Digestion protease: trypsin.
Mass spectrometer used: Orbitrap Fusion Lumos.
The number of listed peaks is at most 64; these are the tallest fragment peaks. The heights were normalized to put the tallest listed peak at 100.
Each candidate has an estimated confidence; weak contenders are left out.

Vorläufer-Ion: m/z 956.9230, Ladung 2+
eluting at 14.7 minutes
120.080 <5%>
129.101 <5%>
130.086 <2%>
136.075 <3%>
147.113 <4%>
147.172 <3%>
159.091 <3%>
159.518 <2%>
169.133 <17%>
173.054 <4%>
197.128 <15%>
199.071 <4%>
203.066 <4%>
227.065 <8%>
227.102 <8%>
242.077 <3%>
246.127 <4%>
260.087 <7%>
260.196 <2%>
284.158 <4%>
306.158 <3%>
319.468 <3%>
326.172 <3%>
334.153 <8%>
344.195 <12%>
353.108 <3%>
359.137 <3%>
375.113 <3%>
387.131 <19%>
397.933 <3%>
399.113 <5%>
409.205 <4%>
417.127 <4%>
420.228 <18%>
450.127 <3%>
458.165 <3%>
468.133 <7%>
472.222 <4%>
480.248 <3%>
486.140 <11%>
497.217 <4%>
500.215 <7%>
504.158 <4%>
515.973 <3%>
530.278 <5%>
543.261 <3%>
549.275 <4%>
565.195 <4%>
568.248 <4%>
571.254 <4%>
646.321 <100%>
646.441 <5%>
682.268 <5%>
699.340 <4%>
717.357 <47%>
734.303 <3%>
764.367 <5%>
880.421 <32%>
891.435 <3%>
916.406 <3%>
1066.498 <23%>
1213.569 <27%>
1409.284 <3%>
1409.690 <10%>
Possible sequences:
1. EDGDSPVFWYAPEC[Carbamidomethyl]LK 99%
PTMs: carbamidomethylation on C14; Molecular formula: C87H121N19O28S; Monoisotopic mass: 1911.8349 Da; Precursor mass error: -1.8 ppm; Residues whose order the peaks leave open: E1-D4, P6-V7
Fragment matches:
120.080: imm F
129.101: y1-H2O
130.086: y1-NH3
136.075: imm Y
147.113: y1
159.091: imm W
169.133: int PV-CO
173.054: int DG
197.128: int PV
203.066: int DS
227.065: b2-H2O
227.102: int PE
242.077: int GDS-H2O
260.087: int GDS
260.196: y2
284.158: int SPV
306.158: int FW-CO
334.153: int FW
344.195: int PVF
375.113: int DGDS
387.131: int PEC[Carbamidomethyl]
399.113: b4-H2O
417.127: b4
420.228: y3
486.140: b5-H2O
497.217: int FWY
500.215: int PEC[Carbamidomethyl]L
504.158: b5
530.278: int PVFW
549.275: y4
646.321: y5
682.268: b7-H2O
699.340: y6-H2O
717.357: y6
880.421: y7
1066.498: y8
1213.569: y9
1409.690: y11